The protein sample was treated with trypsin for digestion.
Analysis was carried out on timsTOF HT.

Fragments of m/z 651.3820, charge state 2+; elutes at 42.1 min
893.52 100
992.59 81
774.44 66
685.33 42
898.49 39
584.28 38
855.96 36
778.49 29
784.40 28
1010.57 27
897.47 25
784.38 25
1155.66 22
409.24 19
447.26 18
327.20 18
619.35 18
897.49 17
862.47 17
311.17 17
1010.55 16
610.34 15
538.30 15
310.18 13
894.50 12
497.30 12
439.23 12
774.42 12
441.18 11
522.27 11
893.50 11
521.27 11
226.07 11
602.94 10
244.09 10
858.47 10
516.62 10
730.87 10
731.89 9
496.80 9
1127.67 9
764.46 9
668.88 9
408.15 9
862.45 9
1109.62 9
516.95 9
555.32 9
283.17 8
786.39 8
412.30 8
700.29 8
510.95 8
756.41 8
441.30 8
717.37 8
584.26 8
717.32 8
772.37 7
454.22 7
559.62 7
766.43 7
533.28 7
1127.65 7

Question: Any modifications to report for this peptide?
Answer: No, nothing to report.

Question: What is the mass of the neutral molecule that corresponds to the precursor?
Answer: M = (m/z − 1.00728) × 2 = 1300.749 Da.

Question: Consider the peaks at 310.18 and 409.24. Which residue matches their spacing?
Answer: For a gap of 99.06, the match is valine (V), with residue mass 99.07.

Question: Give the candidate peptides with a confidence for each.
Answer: GLRIPIQDVYK - very high

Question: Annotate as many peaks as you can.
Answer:
* 893.52 = b8
* 992.59 = b9
* 778.49 = b7
* 1155.66 = b10
* 409.24 = y3
* 447.26 = b8(2+)
* 862.47 = y7
* 310.18 = y2
* 496.80 = b9(2+)
* 1127.67 = a10

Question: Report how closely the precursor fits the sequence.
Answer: -0.7 ppm, based on a calculated m/z of 651.3824.